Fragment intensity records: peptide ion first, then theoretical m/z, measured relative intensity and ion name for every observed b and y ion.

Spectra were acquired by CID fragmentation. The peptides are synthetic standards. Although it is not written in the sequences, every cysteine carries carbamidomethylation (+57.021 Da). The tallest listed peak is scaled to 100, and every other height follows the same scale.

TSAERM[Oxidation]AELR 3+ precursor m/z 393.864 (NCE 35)
545.268 = 5 b5+; 539.769 = 25 y9++; 496.253 = 100 y8++; 460.735 = 9 y7++; 446.695 = 1 b8++; 382.174 = 5 b7++; 288.203 = 3 y2+; 189.087 = 9 b2+

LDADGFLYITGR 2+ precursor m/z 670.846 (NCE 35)
1227.600 = 4 y11+; 1166.573 = 1 b11+; 1112.573 = 21 y10+; 1109.551 = 8 b10+; 1041.536 = 20 y9+; 1008.504 = 20 b9+; 926.509 = 40 y8+; 895.420 = 25 b8+
869.488 = 19 y7+; 732.356 = 31 b7+; 722.420 = 89 y6+; 619.272 = 33 b6+; 614.304 = 1 y11++; 609.336 = 100 y5+; 556.790 = 14 y10++; 472.204 = 4 b5+
446.272 = 58 y4+; 415.182 = 15 b4+; 333.188 = 36 y3+; 300.155 = 5 b3+; 232.140 = 9 y2+; 229.118 = 11 b2+

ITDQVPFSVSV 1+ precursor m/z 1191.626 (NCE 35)
1074.547 = 16 b10+; 987.515 = 100 b9+; 977.494 = 3 y9+; 888.446 = 16 b8+; 862.467 = 1 y8+; 801.414 = 6 b7+; 734.408 = 4 y7+; 654.346 = 1 b6+
635.340 = 85 y6+; 557.293 = 4 b5+

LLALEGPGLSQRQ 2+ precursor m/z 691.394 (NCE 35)
1235.711 = 10 b12+; 1155.612 = 9 y11+; 1084.575 = 11 y10+; 1079.609 = 6 b11+; 971.490 = 42 y9+; 951.551 = 6 b10+; 864.519 = 23 b9+; 842.448 = 100 y8+
785.426 = 50 y7+; 751.435 = 7 b8+; 634.852 = 9 y12++; 631.352 = 8 y5+; 618.359 = 17 b12++; 597.361 = 16 b6+; 578.309 = 37 y11++; 542.791 = 15 y10++
540.339 = 24 b5+; 518.268 = 42 y4+; 486.249 = 3 y9++; 431.236 = 9 y3+; 421.728 = 5 y8++; 411.297 = 6 b4+; 393.217 = 1 y7++; 303.178 = 6 y2+
298.213 = 14 b3+; 227.175 = 6 b2+